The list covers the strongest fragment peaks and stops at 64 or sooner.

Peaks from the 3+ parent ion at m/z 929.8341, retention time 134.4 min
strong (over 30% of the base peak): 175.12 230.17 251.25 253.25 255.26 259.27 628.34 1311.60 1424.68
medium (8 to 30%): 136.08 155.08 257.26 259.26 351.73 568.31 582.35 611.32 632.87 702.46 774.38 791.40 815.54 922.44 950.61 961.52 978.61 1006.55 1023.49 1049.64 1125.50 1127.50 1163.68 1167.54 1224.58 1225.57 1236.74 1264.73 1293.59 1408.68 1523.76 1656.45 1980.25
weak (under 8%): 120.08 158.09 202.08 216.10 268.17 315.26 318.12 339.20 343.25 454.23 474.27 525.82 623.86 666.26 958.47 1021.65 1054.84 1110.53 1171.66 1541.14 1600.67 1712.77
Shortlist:
* [TMT6plex]-K[TMT6plex]DLYANTVLSGGSTMYPGIADR, probability 99%
Theoretical neutral mass: 2786.4679 Da
Order taken from the database: K1-D2, P17-G18, I19-D21
Fragment assignments: {"136.08": "immonium Y", "155.08": "int PG", "158.09": "y1-17", "175.12": "y1", "202.08": "int SGG", "216.10": "int NT", "230.17": "tag ion", "268.17": "int PGI", "339.20": "int PGIA", "351.73": "b2(2+)", "454.23": "int PGIAD", "474.27": "y4", "582.35": "b6(2+)", "611.32": "y6-17", "623.86": "b7-18(2+)", "628.34": "y6", "632.87": "b7(2+)", "702.46": "b2", "774.38": "y7-17", "791.40": "y7", "815.54": "b3", "922.44": "y8", "950.61": "a4", "978.61": "b4", "1021.65": "a5", "1023.49": "y9", "1049.64": "b5", "1110.53": "y10", "1163.68": "b6", "1167.54": "y11", "1224.58": "y12", "1236.74": "a7", "1264.73": "b7", "1293.59": "y13-18", "1311.60": "y13", "1424.68": "y14", "1523.76": "y15"}

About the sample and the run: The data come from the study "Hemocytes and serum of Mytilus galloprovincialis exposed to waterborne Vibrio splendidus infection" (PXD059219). Taxon: Mytilus galloprovincialis. Recorded for this sample: run type: fraction series; material: hemocytes; tmt mix: 5 control and 5 Vibrio splendidus infected pools; fraction: high pH fraction 6. Peptides were generated by digestion with trypsin. Data acquired on LTQ Orbitrap Elite.